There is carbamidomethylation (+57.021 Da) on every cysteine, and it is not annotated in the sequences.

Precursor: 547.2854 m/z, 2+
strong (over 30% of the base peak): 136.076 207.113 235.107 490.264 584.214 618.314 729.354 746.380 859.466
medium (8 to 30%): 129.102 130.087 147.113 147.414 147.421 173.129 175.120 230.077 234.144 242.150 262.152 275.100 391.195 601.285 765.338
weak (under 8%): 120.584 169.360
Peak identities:
136.076 → Imm-Y
175.120 → y1
207.113 → a2
235.107 → b2
242.150 → int. LQ
262.152 → y2
391.195 → y3
490.264 → y4
729.354 → y6-NH3
746.380 → y6
859.466 → y7
Leading candidate: AYLQQVESR
Reliability: 0.99
Mods: none
Chemical formula: C47H76N14O16
Calculated monoisotopic mass: 1092.5564 Da
Error: -0.1 ppm
Matched intensity: 63%
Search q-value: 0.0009
From protein: Golgin subfamily A member 5 isoform X1 (LOC113499179, A0A7E5W3X4)
Position in protein: 402-410
Observed mass: 1092.556 Da
Residues the ladder does not order: A1-Y2

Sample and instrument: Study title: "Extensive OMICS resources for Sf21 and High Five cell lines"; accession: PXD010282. The study's record names Spodoptera frugiperda and Trichoplusia ni. Recorded for this sample: strain: High Five; material: cells; extract: tryptic peptides, high pH reversed-phase prefractionated; method: MaxQuant Andromeda peak list, HCD FTMS. Protease used: trypsin. Fragment peaks have been charge-reduced to 1+ wherever their charge could be determined.